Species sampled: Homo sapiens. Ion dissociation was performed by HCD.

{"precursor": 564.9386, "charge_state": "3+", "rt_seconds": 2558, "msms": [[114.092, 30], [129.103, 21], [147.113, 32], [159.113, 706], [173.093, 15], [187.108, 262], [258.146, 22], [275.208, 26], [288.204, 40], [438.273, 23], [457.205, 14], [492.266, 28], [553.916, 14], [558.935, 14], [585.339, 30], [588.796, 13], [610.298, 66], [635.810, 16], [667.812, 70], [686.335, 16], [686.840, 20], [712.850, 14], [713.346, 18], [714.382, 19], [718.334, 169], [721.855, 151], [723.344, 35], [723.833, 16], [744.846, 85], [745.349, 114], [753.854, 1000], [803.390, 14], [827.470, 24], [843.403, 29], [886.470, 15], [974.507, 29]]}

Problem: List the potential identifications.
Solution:
- SVATDNMM[Oxidation]LEFYKK [0.90]
- SVATDNM[Oxidation]MLEFYKK [0.05]

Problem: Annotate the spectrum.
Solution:
753.854 → y12(2+)
159.113 → a2
187.108 → b2
718.334 → y11(2+)
721.855 → y12-CH4SO(2+)
745.349 → y12-NH3(2+)
744.846 → y12-H2O(2+)
667.812 → y10(2+)
610.298 → y9(2+)
147.113 → y1
585.339 → y4
974.507 → y7
275.208 → y2
827.470 → y6
438.273 → y3
258.146 → b3
129.103 → y1-H2O
686.840 → y11-CH4SO(2+) isotope
714.382 → y5
635.810 → y10-CH4SO(2+)
686.335 → y11-CH4SO(2+)
173.093 → internal AT
803.390 → y13(2+)
558.935 → p-H2O(3+)